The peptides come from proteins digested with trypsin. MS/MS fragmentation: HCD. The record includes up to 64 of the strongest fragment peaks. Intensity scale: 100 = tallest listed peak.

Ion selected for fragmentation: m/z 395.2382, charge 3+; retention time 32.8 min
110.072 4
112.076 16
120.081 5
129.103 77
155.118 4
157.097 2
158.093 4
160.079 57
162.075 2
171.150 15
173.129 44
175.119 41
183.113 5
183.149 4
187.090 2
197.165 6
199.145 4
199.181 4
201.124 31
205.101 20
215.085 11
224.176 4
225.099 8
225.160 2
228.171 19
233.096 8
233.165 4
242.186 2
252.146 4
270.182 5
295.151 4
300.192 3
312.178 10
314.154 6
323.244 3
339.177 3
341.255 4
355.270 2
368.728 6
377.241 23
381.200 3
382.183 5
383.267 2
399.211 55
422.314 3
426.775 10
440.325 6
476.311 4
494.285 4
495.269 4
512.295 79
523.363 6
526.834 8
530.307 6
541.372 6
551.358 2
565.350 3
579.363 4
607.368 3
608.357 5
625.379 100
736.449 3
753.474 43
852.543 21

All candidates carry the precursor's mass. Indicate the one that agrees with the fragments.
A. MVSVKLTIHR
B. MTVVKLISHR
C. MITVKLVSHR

Option: B; peptide: MTVVKLISHR.

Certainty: 0.99
Fragment assignments: 175.119 (y1), 312.178 (y2), 399.211 (y3), 512.295 (y4), 625.379 (y5), 753.474 (y6), 377.241 (y6^2), 852.543 (y7), 426.775 (y7^2), 476.311 (y8^2), 526.834 (y9^2), 233.096 (b2), 158.093 (y1-NH3), 295.151 (y2-NH3), 381.200 (y3-H2O), 382.183 (y3-NH3), 494.285 (y4-H2O), 495.269 (y4-NH3), 607.368 (y5-H2O), 608.357 (y5-NH3), 736.449 (y6-NH3), 368.728 (y6-NH3^2), 215.085 (b2-H2O), 314.154 (b3-H2O), 205.101 (a2), 171.150 (int(VV-CO)), 173.129 (int(TV-CO)), 183.113 (int(TV-H2O)), 199.145 (int(VV)), 201.124 (int(TV)), 225.099 (int(SH)), 228.171 (int(VK)), 242.186 (int(KL)), 300.192 (int(TVV)), 341.255 (int(VKL)), 355.270 (int(KLI)), 440.325 (int(VVKL)), 110.072 (Imm-H)